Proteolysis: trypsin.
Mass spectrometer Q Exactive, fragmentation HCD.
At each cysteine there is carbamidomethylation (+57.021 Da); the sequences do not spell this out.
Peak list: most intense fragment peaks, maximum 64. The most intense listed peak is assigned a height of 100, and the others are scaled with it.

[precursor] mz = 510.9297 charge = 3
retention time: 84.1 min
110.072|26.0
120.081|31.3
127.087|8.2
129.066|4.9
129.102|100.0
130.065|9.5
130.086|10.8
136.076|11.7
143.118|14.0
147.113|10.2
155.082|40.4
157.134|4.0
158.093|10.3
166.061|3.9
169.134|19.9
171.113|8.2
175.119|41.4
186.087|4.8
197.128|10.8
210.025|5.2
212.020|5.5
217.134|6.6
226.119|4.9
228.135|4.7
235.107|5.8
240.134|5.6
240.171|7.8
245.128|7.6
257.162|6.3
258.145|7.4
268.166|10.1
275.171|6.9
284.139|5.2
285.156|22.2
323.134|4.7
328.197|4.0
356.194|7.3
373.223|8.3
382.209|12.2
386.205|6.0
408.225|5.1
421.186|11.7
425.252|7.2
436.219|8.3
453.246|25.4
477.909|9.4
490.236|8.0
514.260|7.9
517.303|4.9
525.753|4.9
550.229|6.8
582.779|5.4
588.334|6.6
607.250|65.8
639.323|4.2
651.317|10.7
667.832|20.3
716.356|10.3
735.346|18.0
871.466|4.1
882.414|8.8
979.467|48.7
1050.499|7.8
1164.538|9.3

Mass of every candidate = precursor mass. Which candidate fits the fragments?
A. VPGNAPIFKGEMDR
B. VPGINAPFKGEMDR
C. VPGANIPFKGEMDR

The answer is B. Per candidate, the matched b and y ions number 10 for A, 16 for B and 12 for C.

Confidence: 99%
Fragment ions: {"175.119": "y_1", "421.186": "y_3", "550.229": "y_4", "607.250": "y_5", "735.346": "y_6", "882.414": "y_7", "979.467": "y_8", "490.236": "y_8^2", "1050.499": "y_9", "525.753": "y_9^2", "1164.538": "y_10", "582.779": "y_10^2", "639.323": "y_11^2", "667.832": "y_12^2", "716.356": "y_13^2", "477.909": "y_13^3", "197.128": "b_2", "158.093": "y_1-NH3", "169.134": "a_2", "127.087": "int. PG-CO", "143.118": "int. GI-CO", "155.082": "int. PG", "171.113": "int. GI", "186.087": "int. NA", "217.134": "int. PF-CO", "228.135": "int. IN", "245.128": "int. PF", "268.166": "int. PGI", "285.156": "int. GIN", "356.194": "int. GINA", "373.223": "int. PFK", "382.209": "int. PGIN", "453.246": "int. PGINA", "120.081": "imm. F"}
Further peaks fit a co-eluting peptide: ELRDHFKDKPWALEQK (4+), giving y_1 147.113, y_2 275.171, b_4 514.260, y_5 588.334, b_5 651.317, y_7 871.466